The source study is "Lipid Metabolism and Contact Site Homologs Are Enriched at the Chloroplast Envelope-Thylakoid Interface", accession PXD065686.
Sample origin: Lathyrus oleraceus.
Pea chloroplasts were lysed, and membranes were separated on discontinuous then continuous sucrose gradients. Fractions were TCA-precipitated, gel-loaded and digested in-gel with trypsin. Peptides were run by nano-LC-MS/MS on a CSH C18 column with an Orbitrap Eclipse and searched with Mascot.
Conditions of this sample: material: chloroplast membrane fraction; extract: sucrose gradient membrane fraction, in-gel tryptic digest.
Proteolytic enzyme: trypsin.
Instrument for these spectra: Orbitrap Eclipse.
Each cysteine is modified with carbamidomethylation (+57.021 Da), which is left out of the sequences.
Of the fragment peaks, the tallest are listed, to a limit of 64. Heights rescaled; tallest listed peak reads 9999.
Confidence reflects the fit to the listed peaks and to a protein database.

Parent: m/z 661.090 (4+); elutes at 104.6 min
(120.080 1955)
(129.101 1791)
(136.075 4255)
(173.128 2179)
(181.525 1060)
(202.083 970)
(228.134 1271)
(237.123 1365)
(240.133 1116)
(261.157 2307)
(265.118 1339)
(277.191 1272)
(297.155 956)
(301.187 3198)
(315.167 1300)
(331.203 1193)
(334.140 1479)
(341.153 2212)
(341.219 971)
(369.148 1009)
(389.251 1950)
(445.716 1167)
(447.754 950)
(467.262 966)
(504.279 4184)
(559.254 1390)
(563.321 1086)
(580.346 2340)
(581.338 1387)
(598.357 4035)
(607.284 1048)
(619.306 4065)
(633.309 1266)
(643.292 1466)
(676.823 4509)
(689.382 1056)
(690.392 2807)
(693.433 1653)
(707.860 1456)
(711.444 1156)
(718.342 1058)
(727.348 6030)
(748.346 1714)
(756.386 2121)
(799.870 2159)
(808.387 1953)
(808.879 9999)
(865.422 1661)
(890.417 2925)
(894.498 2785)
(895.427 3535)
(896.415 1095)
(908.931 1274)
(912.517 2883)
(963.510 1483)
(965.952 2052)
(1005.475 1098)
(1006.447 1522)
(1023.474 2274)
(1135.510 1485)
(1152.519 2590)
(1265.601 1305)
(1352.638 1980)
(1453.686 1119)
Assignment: EKLNLINSIYTSLEQFEN[+0.9840]DKNK
Confidence: confident
Modified residues: deamidation on N18
Molecular formula: C116H185N29O41
Calculated monoisotopic mass: 2640.3283 Da
Bond coverage: 16 of 21
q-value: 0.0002
Precursor neutral mass: 2640.331 Da
Residues the ladder does not order: E1-L5, N21-K22
Fragment annotation:
261.16	y_2
389.25	y_3
504.28	y_4
619.31	y_5
748.35	y_6
895.43	y_7
1023.47	y_8
1152.52	y_9
1265.60	y_10
633.31	y_10++
1352.64	y_11
676.82	y_11++
1453.69	y_12
727.35	y_12++
808.88	y_13++
865.42	y_14++
908.93	y_15++
965.95	y_16++
598.36	b_5
711.44	b_6
912.52	b_8
129.10	y_1-H2O
1005.48	y_8-H2O
1006.45	y_8-NH3
718.34	y_12-H2O++
799.87	y_13-H2O++
240.13	b_2-H2O
467.26	b_4-H2O
580.35	b_5-H2O
581.34	b_5-NH3
693.43	b_6-H2O
894.50	b_8-H2O
447.75	b_8-H2O++
202.08	int. NS
228.13	int. LN
237.12	int. YT-CO
265.12	int. YT
297.16	int. INS-H2O
315.17	int. INS
341.22	int. LNL
120.08	F immonium
136.08	Y immonium